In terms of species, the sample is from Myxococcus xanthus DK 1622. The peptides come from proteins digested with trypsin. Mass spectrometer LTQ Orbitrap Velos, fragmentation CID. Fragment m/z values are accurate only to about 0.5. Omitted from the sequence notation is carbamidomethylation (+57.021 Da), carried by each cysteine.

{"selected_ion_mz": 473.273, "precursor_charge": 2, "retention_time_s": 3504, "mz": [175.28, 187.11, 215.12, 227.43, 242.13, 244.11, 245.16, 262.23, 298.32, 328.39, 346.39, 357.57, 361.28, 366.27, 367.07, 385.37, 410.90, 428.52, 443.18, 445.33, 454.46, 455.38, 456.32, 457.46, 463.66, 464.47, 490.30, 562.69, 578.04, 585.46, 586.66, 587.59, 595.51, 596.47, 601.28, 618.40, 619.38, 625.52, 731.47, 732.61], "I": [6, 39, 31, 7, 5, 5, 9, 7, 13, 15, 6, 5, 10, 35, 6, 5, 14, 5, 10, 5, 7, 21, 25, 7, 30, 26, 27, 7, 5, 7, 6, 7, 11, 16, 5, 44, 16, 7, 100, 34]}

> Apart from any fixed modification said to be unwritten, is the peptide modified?
No, nothing to report.

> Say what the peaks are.
y1+ = 175.28; a2+ = 187.11; b2+ = 215.12; y2-H2O+ = 244.11; y2-NH3+ = 245.16; y2+ = 262.23; b3+ = 328.39; y3+ = 361.28; y6++ = 366.27; b4+ = 456.32; b4+ M+1 = 457.46; y4+ = 490.30; b5+ = 585.46; y5-NH3+ = 601.28; y5+ = 618.40; y5+ M+1 = 619.38; y6+ = 731.47; y6+ M+1 = 732.61

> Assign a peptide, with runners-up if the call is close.
TLLQEVSR
Conf.: 99%

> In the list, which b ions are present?
b2, b3, b4 and b5.

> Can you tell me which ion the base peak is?
Assignment for m/z 731.47: y6+, i.e. the last 6 residues (LQEVSR), charge 1+.